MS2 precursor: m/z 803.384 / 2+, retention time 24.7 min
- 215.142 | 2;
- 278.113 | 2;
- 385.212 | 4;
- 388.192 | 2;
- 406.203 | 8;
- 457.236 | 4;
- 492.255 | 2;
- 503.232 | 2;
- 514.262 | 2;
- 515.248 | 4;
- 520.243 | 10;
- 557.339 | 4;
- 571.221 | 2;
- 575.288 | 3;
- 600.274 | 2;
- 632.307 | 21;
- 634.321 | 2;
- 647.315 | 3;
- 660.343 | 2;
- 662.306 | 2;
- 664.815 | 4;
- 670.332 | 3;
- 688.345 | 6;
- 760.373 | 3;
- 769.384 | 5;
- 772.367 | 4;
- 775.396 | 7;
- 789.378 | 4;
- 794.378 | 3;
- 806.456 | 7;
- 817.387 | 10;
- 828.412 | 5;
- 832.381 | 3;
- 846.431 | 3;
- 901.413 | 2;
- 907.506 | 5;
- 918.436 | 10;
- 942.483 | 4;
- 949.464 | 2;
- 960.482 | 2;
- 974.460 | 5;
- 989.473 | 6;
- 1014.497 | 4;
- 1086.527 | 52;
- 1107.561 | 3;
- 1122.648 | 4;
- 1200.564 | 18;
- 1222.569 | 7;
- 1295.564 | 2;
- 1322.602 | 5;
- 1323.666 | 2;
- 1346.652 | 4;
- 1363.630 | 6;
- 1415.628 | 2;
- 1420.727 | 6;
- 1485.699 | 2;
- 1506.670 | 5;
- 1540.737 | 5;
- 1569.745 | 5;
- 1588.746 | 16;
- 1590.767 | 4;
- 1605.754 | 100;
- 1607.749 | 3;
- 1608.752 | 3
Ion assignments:
ion	m/z
y5+	632.31
y6+ +Q	760.37
y7+ +G	817.39
y8+ +T	918.44
y9+ +A	989.47
y10+ +P	1086.53
y11+ +N	1200.56
y12+ +Y	1363.63
b3+ +ELY	406.20
b4+ +N	520.24
b7+ +PAT	789.38
b9+ +GQ	974.46
y8-NH3+	901.41
b3-H2O+	388.19
b5-NH3+	600.27
a2+	215.14
precursor-H2O++	794.38
precursor+	1605.75
ID: ELYNPATGQPSWDK
Match probability: 0.99
Modified residues: none | Formula: C72H104N18O24 | Monoisotopic mass: 1604.7471 Da | Backbone bonds with an ion: 8 of 13 | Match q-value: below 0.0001 | Order not fixed by the main ion series: E1-L2, P10-K14

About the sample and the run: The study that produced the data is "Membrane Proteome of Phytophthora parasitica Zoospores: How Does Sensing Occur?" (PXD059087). The sample comes from Phytophthora nicotianae. The sample: material: zoospore flagella membrane fraction; time: zoospore stage; medium: V8 liquid medium, then 2% water agar for 7 days, zoospores released in water; extract: membrane-enriched (Mem-PER), SDS-PAGE gel band in-gel tryptic digest. The proteins had been digested by trypsin. Instrument = timsTOF Pro.